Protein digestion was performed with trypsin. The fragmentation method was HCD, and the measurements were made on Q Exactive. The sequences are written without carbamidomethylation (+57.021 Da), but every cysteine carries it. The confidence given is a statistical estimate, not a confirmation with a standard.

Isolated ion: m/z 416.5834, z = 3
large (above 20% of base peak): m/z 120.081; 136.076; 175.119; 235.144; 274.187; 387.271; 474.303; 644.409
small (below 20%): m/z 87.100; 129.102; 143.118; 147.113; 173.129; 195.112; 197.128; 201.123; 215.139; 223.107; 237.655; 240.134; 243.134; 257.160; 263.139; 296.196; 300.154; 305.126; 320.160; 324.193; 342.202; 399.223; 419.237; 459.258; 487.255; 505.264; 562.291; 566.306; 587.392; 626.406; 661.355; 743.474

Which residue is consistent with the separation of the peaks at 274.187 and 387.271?
Gap 113.084: leucine or isoleucine (L/I), residue mass 113.084.

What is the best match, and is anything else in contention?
{"ELVYVGLSLVR": "firm, 99%"}

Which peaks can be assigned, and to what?
ion	m/z
y4	474.303
imm. Y	136.076
y6	644.409
y2	274.187
int. VY-CO	235.144
y3	387.271
y1	175.119
b2	243.134
int. LS-CO	173.129
int. VY	263.139
b3	342.202
b3-H2O	324.193
y5	587.392
int. LS	201.123
a2	215.139
y2-NH3	257.160
y7	743.474
b4-H2O	487.255
y4++	237.655
int. YVG	320.160
b4	505.264
b6	661.355

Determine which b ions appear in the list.
b2, b3, b4 and b6.